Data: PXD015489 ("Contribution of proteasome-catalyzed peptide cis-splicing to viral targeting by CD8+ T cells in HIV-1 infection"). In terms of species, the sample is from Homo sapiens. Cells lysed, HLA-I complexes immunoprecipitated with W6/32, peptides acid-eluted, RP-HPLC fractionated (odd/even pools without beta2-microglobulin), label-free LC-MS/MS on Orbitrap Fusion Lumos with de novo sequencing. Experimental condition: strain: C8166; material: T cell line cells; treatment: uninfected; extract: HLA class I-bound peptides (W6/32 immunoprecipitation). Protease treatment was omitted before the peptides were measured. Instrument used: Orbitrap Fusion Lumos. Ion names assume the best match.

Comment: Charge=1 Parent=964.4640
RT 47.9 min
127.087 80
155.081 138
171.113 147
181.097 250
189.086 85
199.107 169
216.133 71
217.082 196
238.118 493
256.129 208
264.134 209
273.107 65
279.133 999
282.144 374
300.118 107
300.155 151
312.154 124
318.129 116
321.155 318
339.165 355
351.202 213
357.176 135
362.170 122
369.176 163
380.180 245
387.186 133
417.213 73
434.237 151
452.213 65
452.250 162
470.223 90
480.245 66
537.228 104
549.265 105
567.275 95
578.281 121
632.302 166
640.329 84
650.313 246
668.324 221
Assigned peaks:
mz,ion
279.133,y2
238.118,int(GPT-H2O)
282.144,int(ELG-H2O)
380.180,y3
668.324,b7-H2O
256.129,int(GPT)
217.082,b2
369.176,b4-H2O
300.155,int(ELG)
357.176,int(GPTT)
387.186,b4
362.170,y3-H2O
578.281,y5
567.275,b6-H2O
189.086,a2
Leading candidate: SELGPTTPY (prob. 99%)
Elemental formula: C43H65N9O16; Calculated monoisotopic mass: 963.4549 Da; Mass error: +1.9 ppm; Explained intensity: 50%; Protein: Endophilin-B2 (SH3GLB2, Q9NR46); Species: Homo sapiens; Residues whose order the peaks leave open: S1-E2, L3-G4, P5-T6, P8-Y9